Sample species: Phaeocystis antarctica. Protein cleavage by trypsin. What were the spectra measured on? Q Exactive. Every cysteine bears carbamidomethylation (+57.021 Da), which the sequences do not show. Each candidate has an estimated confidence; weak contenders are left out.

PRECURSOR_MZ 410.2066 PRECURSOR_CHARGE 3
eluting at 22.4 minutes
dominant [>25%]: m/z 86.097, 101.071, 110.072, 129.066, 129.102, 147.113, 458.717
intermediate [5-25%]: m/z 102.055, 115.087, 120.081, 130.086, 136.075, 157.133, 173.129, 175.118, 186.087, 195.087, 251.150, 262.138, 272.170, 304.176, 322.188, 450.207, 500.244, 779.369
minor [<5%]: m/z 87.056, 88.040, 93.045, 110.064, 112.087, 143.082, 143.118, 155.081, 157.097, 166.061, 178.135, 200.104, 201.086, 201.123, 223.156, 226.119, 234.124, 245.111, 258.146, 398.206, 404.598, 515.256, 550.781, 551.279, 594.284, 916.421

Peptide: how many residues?
Its length is 12 residues.

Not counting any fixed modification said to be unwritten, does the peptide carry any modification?
No modification to report.

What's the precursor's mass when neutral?
With 1.00728 as the proton mass, (m/z − 1.00728) × 3 = 1227.598 Da.

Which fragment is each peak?
147.113 y(1) +K, 262.138 y(2) +D, 594.284 y(5) +GQF, 779.369 y(7) +GQ, 916.421 y(8) +H, 458.717 y(8)(2+), 515.256 y(9)(2+) +L, 550.781 y(10)(2+) +A, 129.066 b(2) +GA, 200.104 b(3) +A, 129.102 y(1)-H2O, 130.086 y(1)-NH3, 245.111 y(2)-NH3, 450.207 y(8)-NH3(2+), 101.071 a(2), 115.087 int. AA-CO, 143.082 int. AA, 186.087 int. GQ, 195.087 int. HG, 223.156 int. LH-CO, 251.150 int. LH, 322.188 int. ALH, 86.097 imm. L/I, 88.040 imm. D, 110.072 imm. H, 120.081 imm. F, 551.279 y(10)(2+) 13C

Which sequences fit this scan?
* GAALHGQGQFDK [99%]

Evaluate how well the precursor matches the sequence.
Using the theoretical m/z of 410.2072, one obtains an error of -1.4 ppm.

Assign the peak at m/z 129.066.
m/z 129.066 represents b(2), namely the first 2 residues (GA), charge 1+.

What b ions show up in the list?
b2 and b3.

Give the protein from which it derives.
STI1 domain-containing protein (PANT1444_LOCUS3404, A0A7S0E4X2), residues 76 to 87.